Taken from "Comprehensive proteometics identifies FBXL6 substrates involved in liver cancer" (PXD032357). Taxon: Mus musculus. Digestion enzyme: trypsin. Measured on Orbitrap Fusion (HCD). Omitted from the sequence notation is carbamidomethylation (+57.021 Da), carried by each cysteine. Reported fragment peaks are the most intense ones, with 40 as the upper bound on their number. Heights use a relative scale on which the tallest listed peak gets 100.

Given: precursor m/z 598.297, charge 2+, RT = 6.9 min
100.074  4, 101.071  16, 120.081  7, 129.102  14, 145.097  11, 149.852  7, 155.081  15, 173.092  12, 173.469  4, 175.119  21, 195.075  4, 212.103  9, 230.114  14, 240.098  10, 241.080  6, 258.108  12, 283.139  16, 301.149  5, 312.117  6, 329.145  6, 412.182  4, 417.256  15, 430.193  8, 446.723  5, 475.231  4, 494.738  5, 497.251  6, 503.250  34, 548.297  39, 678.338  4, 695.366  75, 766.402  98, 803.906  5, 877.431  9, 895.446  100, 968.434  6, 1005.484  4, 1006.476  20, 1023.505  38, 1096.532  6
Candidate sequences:
#1 ATQEAFMK[GG]R (0.99)
Modifications: a diglycine remnant of ubiquitin on K8
Elemental formula: C50H82N16O16S
Monoisotopic mass: 1194.5815 Da
Matched intensity: 88%
Bond coverage: 7 of 8
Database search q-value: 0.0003
Source protein: Fructose-bisphosphate aldolase B (Aldob, Q91Y97)
Location: 323-331
Protein's organism: Mus musculus
Order not fixed by the main ion series: A1-T2
Interpreted peaks: 101.071 (immonium Q) | 120.081 (immonium F) | 145.097 (a2) | 155.081 (b2-H2O) | 173.092 (b2) | 175.119 (y1) | 212.103 (internal TQ-H2O) | 230.114 (internal TQ) | 240.098 (internal QE-H2O) | 258.108 (internal QE) | 283.139 (b3-H2O) | 301.149 (b3) | 329.145 (internal QEA) | 412.182 (b4-H2O) | 417.256 (y2) | 430.193 (b4) | 503.250 (y7-H2O²⁺) | 548.297 (y3) | 678.338 (y4-NH3) | 695.366 (y4) | 766.402 (y5) | 877.431 (y6-H2O) | 895.446 (y6) | 1005.484 (y7-H2O) | 1006.476 (y7-NH3) | 1023.505 (y7)